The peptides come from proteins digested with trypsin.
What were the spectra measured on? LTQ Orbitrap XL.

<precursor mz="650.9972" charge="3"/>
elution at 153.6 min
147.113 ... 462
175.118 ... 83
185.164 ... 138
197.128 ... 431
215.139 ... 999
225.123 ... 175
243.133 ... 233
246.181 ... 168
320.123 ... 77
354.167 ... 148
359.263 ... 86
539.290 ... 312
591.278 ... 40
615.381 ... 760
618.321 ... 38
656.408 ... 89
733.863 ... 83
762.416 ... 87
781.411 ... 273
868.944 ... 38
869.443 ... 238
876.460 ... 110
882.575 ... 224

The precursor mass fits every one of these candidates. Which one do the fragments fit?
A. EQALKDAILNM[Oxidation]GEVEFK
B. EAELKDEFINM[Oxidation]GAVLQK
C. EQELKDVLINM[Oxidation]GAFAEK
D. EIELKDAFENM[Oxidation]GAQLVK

Answer: D

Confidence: very high
Peak assignments: [(147.113, "y1"), (215.139, "a2"), (225.123, "b2-H2O"), (243.133, "b2"), (246.181, "y2"), (354.167, "b3-H2O"), (359.263, "y3"), (615.381, "y6"), (733.863, "y13^2"), (762.416, "y7"), (781.411, "b7-H2O"), (876.460, "y8")]